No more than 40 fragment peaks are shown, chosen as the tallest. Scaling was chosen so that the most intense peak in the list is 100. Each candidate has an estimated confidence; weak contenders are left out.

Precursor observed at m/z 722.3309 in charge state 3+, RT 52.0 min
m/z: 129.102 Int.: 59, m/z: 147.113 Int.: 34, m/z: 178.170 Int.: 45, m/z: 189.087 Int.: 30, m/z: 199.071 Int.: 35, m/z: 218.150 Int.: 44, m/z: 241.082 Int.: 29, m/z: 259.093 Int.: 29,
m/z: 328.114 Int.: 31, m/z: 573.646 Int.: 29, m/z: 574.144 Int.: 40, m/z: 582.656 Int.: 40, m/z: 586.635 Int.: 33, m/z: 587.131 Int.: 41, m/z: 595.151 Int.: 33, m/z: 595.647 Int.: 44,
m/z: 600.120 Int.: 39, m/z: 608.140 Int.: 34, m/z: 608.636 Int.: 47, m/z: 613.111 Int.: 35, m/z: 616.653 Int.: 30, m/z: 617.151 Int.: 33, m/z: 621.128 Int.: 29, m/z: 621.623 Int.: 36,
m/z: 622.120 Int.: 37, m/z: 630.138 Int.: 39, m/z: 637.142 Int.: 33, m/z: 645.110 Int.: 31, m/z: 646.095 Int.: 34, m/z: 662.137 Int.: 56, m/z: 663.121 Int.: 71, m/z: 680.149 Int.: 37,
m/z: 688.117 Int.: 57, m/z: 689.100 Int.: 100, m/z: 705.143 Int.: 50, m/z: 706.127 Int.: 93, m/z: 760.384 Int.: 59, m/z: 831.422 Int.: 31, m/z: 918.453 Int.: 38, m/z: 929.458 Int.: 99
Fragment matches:
129.10 → y1-H2O
760.38 → y7
218.15 → y2
918.45 → y9
199.07 → b2-H2O
147.11 → y1
328.11 → b3-H2O
831.42 → y8
189.09 → a2
Leading candidate: ESEEEEKKEESAGEEQVAK - probable, 90%
Mods: none | Elemental formula: C87H141N23O41 | Monoisotopic mass: 2163.9655 Da | Share of listed intensity explained: 21% | Bonds covered: 5 of 18 | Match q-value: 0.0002 | Protein: Neurofilament light polypeptide (Nefl, P08551) | Location: 522-540 | Neutral mass: 2163.971 Da

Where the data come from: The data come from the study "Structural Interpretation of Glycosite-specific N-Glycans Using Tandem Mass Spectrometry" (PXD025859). Recorded for this sample: organism: Mus musculus; material: brain; treatment: untreated; extract: C18 desalting, MAX then HILIC glycopeptide enrichment. The proteins were cleaved with trypsin. For these measurements the instrument was Orbitrap Fusion Lumos and fragmentation was done by HCD.